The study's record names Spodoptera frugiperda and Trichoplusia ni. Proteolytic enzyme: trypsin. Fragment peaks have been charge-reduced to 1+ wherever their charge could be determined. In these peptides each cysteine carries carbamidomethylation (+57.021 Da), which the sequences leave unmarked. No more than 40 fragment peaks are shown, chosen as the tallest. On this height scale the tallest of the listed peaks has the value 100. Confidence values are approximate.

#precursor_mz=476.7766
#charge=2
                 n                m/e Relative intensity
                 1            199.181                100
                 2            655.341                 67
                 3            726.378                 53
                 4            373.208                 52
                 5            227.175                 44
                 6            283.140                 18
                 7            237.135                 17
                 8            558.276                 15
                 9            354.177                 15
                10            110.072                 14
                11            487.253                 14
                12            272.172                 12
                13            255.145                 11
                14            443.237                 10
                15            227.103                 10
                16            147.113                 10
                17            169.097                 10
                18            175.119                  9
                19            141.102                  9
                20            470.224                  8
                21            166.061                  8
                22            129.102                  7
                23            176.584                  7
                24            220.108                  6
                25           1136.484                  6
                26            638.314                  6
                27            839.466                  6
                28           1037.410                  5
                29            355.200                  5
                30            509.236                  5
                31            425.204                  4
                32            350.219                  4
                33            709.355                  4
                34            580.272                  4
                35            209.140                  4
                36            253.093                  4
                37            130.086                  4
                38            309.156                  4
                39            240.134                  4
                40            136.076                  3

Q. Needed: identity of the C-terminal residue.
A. K (lysine).

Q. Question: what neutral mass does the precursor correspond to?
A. Subtract 1.00728 from the m/z and multiply the result by 2: 951.539 Da.

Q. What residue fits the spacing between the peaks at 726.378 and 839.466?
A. The spacing of 113.088 matches leucine or isoleucine (L/I), whose residue mass is 113.084.

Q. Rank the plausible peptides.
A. IIAPANPEK (confident)

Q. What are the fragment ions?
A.
- 129.102: y1-H2O
- 130.086: y1-NH3
- 141.102: internal AP-CO
- 147.113: y1
- 169.097: internal AP
- 199.181: a2
- 227.103: internal PE
- 227.175: b2
- 240.134: internal APA
- 283.140: internal PAN
- 354.177: internal APAN
- 355.200: y3-H2O
- 373.208: y3
- 470.224: y4-NH3
- 487.253: y4
- 509.236: internal PANPE
- 638.314: y6-NH3
- 655.341: y6
- 709.355: y7-NH3
- 726.378: y7
- 839.466: y8

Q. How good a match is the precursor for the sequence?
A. We calculate m/z 476.7767, so the error is -0.3 ppm.

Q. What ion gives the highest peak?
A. m/z 199.181: a2, the first 2 residues (II), charge 1+, minus CO.

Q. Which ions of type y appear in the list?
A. y1, y3, y4, y6, y7 and y8.